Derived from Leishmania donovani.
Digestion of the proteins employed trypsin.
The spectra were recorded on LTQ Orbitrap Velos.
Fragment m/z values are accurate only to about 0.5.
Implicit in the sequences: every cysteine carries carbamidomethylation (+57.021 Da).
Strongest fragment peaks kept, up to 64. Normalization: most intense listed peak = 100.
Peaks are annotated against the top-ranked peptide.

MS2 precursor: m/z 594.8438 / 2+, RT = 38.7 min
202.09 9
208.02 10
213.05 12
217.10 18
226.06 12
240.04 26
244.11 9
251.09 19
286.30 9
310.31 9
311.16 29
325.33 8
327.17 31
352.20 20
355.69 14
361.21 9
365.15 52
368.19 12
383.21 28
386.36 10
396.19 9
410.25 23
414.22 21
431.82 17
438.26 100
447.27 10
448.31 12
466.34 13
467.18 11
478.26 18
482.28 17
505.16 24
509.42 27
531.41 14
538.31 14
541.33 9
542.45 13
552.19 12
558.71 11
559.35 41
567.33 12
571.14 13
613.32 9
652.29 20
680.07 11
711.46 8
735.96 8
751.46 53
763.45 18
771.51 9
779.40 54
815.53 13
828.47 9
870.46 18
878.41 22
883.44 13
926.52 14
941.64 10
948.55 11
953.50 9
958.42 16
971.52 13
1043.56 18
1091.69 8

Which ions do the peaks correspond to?
438.26  y4
779.40  y8
751.46  b9
311.16  b4
509.42  y5
240.04  b3
410.25  b5
878.41  y9
538.31  b6
244.11  y2
1091.69  y12

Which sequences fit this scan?
PAAAVQAAAPPPK
How sure: very strong, 99%
Close rivals: none